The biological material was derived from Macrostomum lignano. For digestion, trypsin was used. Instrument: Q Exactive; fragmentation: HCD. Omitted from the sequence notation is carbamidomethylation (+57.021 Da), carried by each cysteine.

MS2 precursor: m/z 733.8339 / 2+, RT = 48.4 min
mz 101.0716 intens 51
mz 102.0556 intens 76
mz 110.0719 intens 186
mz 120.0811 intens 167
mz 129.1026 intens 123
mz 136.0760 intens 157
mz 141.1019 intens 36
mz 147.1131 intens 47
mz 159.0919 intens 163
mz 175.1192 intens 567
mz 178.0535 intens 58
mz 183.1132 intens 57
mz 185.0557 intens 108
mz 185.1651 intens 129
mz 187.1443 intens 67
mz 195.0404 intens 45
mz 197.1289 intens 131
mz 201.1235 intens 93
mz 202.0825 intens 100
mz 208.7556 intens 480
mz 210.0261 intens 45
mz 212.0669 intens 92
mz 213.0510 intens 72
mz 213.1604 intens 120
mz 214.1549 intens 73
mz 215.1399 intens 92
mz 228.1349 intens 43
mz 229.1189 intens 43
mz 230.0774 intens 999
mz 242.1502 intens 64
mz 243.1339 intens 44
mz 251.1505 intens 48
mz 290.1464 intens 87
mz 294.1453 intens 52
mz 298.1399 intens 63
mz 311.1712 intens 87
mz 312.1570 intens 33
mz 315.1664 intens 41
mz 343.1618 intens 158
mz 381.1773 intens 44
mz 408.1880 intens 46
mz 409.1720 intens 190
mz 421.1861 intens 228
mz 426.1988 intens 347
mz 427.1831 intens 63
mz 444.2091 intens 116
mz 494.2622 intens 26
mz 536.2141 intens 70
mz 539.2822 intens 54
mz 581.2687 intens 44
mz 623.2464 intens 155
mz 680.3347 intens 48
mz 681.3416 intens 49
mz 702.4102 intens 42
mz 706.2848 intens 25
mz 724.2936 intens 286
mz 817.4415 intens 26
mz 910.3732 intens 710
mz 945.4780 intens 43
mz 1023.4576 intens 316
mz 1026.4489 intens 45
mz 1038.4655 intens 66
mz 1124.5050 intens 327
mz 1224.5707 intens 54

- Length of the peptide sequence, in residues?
  The peptide has 12 residues.

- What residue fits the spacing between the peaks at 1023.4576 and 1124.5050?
  The match is threonine (T): gap 101.0474, residue mass 101.0477.

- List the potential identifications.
  DNLTLWTSDMDR
Posterior probability: 0.99
Competing matches: none

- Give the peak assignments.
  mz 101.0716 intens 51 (?)
mz 102.0556 intens 76 (?)
mz 110.0719 intens 186 (?)
mz 120.0811 intens 167 (?)
mz 129.1026 intens 123 (?)
mz 136.0760 intens 157 (?)
mz 141.1019 intens 36 (?)
mz 147.1131 intens 47 (?)
mz 159.0919 intens 163 (imm(W))
mz 175.1192 intens 567 (y1)
mz 178.0535 intens 58 (?)
mz 183.1132 intens 57 (?)
mz 185.0557 intens 108 (?)
mz 185.1651 intens 129 (?)
mz 187.1443 intens 67 (internal-LT-CO)
mz 195.0404 intens 45 (?)
mz 197.1289 intens 131 (internal-LT-H2O)
mz 201.1235 intens 93 (?)
mz 202.0825 intens 100 (a2)
mz 208.7556 intens 480 (?)
mz 210.0261 intens 45 (?)
mz 212.0669 intens 92 (b2-H2O)
mz 213.0510 intens 72 (b2-NH3)
mz 213.1604 intens 120 (?)
mz 214.1549 intens 73 (?)
mz 215.1399 intens 92 (internal-LT)
mz 228.1349 intens 43 (internal-NL)
mz 229.1189 intens 43 (?)
mz 230.0774 intens 999 (b2)
mz 242.1502 intens 64 (?)
mz 243.1339 intens 44 (?)
mz 251.1505 intens 48 (?)
mz 290.1464 intens 87 (y2)
mz 294.1453 intens 52 (?)
mz 298.1399 intens 63 (?)
mz 311.1712 intens 87 (?)
mz 312.1570 intens 33 (?)
mz 315.1664 intens 41 (a3)
mz 343.1618 intens 158 (b3)
mz 381.1773 intens 44 (?)
mz 408.1880 intens 46 (?)
mz 409.1720 intens 190 (?)
mz 421.1861 intens 228 (y3)
mz 426.1988 intens 347 (b4-H2O)
mz 427.1831 intens 63 (b4-NH3)
mz 444.2091 intens 116 (b4)
mz 494.2622 intens 26 (?)
mz 536.2141 intens 70 (y4)
mz 539.2822 intens 54 (b5-H2O)
mz 581.2687 intens 44 (?)
mz 623.2464 intens 155 (y5)
mz 680.3347 intens 48 (?)
mz 681.3416 intens 49 (?)
mz 702.4102 intens 42 (?)
mz 706.2848 intens 25 (y6-H2O)
mz 724.2936 intens 286 (y6)
mz 817.4415 intens 26 (?)
mz 910.3732 intens 710 (y7)
mz 945.4780 intens 43 (?)
mz 1023.4576 intens 316 (y8)
mz 1026.4489 intens 45 (?)
mz 1038.4655 intens 66 (?)
mz 1124.5050 intens 327 (y9)
mz 1224.5707 intens 54 (?)

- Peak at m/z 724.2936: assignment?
  m/z 724.2936 corresponds to y6, i.e. the last 6 residues (TSDMDR), charge 1+.

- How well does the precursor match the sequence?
  The expected m/z is 733.8326, making the error +1.7 ppm.

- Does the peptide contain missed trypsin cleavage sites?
  None were missed.

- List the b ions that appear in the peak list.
  b2, b3 and b4.